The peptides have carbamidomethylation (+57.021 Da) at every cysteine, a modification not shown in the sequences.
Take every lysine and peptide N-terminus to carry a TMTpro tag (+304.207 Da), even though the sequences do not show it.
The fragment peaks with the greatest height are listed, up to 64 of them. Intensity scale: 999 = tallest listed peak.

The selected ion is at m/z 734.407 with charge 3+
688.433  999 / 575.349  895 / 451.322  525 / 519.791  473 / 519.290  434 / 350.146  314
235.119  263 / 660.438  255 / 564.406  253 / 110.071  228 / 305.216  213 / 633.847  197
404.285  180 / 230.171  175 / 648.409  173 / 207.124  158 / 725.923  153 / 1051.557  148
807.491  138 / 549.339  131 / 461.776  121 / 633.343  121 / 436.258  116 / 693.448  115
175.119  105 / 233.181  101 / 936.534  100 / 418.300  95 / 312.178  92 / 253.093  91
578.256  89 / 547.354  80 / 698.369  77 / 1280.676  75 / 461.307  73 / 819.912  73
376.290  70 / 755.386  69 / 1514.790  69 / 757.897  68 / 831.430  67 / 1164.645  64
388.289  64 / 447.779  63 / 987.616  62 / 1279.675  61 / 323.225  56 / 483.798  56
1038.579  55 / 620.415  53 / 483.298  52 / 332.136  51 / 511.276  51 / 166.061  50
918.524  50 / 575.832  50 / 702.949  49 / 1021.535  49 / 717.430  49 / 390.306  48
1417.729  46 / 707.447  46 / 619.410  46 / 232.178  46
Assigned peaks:
* 110.07 = imm(H)
* 207.12 = internal PH-CO
* 235.12 = internal PH
* 253.09 = internal HD
* 305.22 = cleaved tag
* 350.15 = internal PHD
* 376.29 = a1
* 404.29 = b1
* 451.32 = y1
* 461.31 = b2
* 461.78 = b6^2
* 519.29 = b7^2
* 519.79 = b7^2 isotope
* 547.35 = a3
* 564.41 = y2
* 575.35 = b3
* 575.83 = b8^2
* 578.26 = internal PHDID
* 633.34 = b9^2
* 660.44 = a4
* 688.43 = b4
* 693.45 = y3
* 807.49 = y4
* 918.52 = y5-H2O
* 936.53 = y5
* 1051.56 = y6
* 1164.65 = y7
* 1279.68 = y8
* 1280.68 = y8 isotope
Top hit: VGNLPHDIDENELK
Match confidence: very strong
Modifications: only the fixed ones
Molecular formula: C84[13C]14H159N21[15N]4O31
Theoretical neutral mass: 2200.1985 Da
Intensity explained: 71%
Protein match: Ras GTPase-activating protein-binding protein 2 (G3BP2, Q9UN86)
Termini: one end was not made by the enzyme

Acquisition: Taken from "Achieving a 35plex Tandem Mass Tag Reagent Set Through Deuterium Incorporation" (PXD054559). Sample origin: Homo sapiens. Recorded for this sample: material: cells. The digest was prepared with trypsin. MS2 fragmentation method: HCD.